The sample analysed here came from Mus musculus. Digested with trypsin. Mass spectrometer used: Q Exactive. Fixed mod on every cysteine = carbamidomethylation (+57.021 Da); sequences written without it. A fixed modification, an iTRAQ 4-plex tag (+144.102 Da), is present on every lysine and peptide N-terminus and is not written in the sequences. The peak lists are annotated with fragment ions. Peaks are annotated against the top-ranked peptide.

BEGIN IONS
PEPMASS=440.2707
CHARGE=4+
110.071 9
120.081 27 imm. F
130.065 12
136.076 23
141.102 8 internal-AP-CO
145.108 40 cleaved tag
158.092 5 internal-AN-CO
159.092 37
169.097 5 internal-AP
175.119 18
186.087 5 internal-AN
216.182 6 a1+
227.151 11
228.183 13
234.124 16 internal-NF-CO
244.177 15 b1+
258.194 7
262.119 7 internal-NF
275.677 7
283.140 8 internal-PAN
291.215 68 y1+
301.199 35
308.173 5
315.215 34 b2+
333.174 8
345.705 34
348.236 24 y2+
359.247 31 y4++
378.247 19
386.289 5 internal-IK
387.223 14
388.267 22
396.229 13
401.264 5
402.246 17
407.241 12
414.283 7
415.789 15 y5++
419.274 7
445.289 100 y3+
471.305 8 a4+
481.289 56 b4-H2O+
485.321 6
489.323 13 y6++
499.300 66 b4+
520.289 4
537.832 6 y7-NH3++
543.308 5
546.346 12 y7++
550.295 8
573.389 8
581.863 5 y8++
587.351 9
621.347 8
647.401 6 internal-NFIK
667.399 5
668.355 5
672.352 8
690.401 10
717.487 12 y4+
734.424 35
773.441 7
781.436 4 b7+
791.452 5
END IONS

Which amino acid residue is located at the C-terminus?
Lysine, K.

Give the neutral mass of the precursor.
The value is 1757.054 Da, the product of (m/z − 1.00728) and 4.

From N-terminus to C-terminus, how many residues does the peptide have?
Residue count: 13.

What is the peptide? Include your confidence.
VAPSPANFIKPGK - 99%

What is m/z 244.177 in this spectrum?
The peak at m/z 244.177 is b1+: the first residue (V), charge 1+.

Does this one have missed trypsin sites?
Count: 0.